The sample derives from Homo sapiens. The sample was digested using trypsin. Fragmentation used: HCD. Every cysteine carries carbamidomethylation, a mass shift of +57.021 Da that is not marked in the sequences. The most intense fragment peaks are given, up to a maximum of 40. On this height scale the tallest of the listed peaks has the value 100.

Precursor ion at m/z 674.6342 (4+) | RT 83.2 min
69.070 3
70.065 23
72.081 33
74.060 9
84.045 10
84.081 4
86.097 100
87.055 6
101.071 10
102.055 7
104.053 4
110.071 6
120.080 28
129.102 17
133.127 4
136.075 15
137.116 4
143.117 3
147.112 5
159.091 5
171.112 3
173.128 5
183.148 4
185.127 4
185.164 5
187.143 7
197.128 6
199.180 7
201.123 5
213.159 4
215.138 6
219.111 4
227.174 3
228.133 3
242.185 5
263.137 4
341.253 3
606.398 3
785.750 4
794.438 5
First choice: LKVPPAINQFTQALDRQTATQ(deam)LLK
Chance of being right: 0.30
Could also be: LKVPPAINQFTQALDRQ(deam)TATQLLK (confidence 0.25); LKVPPAINQFTQ(deam)ALDRQTATQLLK (confidence 0.25); LKVPPAIN(deam)QFTQALDRQTATQLLK (confidence 0.05)
These differ only in where the modification sits.
Protein: Large ribosomal subunit protein eL8 (RPL7A, P62424); Organism: Homo sapiens
Peak identities (best match): 147.11 (y1); 74.06 (y1(2+)); 187.14 (y3(2+)); 794.44 (y14(2+)); 785.75 (y21(3+)); 242.19 (b2); 341.25 (b3); 606.40 (b6); 129.10 (y1-H2O); 185.13 (int(AI)); 197.13 (int(VP)); 199.18 (int(LL-CO)); 227.17 (int(LL)); 228.13 (int(IN)); 70.07 (imm(P)); 72.08 (imm(V)); 84.05 (imm(Q-NH3)); 84.08 (imm(K-NH3)); 86.10 (imm(L/I)); 87.06 (imm(N)); 101.07 (imm(Q)); 120.08 (imm(F))